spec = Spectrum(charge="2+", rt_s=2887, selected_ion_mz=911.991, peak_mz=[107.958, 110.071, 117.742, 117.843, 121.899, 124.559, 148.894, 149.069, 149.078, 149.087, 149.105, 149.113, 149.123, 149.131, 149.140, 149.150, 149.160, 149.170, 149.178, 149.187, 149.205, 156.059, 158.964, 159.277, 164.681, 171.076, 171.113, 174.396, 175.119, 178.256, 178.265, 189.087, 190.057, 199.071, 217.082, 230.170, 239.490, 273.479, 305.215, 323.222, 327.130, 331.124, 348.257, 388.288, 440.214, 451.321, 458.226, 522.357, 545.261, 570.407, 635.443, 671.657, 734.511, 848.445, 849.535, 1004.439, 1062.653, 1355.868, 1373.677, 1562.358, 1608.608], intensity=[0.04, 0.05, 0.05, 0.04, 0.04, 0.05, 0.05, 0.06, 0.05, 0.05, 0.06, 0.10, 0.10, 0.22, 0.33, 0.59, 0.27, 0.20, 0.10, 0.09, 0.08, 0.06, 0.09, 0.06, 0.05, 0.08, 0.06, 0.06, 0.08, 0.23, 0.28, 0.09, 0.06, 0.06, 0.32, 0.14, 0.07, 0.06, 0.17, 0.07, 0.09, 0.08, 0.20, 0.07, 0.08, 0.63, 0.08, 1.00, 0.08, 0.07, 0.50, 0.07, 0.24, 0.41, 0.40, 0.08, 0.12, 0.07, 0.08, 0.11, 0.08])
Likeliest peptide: SELGASSENVDVIAK(tmtpro)
Posterior probability: 0.99
PTMs: a TMTpro tag on K15
Elemental formula: C71[13C]7H132N18[15N]2O29
Matched intensity: 42%
From protein: Nondiscriminating glutamyl-tRNA synthetase EARS2, mitochondrial (Ears2, Q9CXJ1)
Position in protein: 433-447
Taxon: Mus musculus
Observed mass: 1821.967 Da
Order not shown by the fragments: S1-E2, L3-A5, S7-E8, N9-V10
Labelled peaks:
y1 451.32
y2 522.36
y3 635.44
y4 734.51
y5 849.54
y7 1062.65
b2 217.08
b5 458.23
b6 545.26
b2-H2O 199.07
b5-H2O 440.21
a2 189.09
internal SEN 331.12
tag ion 305.22

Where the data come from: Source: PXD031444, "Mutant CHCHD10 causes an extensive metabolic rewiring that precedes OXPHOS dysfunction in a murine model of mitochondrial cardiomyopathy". Sample from Mus musculus. Recorded for this sample: material: heart. Protein cleavage by trypsin. The mass spectrometer used was Orbitrap Fusion Lumos, with HCD as the fragmentation method.